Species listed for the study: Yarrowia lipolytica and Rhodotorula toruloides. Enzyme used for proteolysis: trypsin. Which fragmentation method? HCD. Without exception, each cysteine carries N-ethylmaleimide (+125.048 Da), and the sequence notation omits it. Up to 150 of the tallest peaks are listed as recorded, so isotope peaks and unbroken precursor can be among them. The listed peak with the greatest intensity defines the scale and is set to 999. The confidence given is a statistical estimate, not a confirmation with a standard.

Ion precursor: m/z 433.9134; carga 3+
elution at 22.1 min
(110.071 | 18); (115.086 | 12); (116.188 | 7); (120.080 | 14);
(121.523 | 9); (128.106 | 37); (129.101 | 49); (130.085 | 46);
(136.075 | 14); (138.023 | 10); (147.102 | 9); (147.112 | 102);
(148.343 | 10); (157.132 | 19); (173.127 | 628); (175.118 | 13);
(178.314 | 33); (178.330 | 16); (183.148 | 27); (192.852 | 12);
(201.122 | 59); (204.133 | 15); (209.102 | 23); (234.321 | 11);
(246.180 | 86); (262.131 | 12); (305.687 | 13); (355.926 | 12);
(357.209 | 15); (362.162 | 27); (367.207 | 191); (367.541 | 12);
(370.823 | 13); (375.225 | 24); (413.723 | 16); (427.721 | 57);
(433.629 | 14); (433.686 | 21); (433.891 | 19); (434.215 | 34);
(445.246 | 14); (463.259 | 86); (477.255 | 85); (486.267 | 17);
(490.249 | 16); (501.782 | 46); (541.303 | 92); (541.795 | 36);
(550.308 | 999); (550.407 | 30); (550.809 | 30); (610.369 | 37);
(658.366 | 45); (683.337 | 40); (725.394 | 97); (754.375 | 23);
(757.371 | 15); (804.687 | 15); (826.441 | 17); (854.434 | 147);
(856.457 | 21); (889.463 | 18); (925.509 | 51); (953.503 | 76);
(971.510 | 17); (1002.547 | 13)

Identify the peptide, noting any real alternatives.
SIPIRKDDEVK
Confidence in the match: high

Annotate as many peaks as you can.
129.10 (y1-H2O), 130.09 (y1-NH3), 147.11 (y1), 173.13 (a2), 201.12 (b2), 246.18 (y2), 357.21 (y3-H2O), 367.21 (y9(3+)), 367.54 (y9(3+) 13C), 375.23 (y3), 445.25 (y7(2+)), 463.26 (b8(2+)), 490.25 (y4), 501.78 (y8(2+)), 541.30 (y9-H2O(2+)), 541.80 (y9-NH3(2+)), 550.31 (y9(2+)), 550.81 (y9(2+) 13C), 610.37 (internal-PIRKD), 725.39 (internal-PIRKDD), 889.46 (y7), 925.51 (b8), 1002.55 (y8)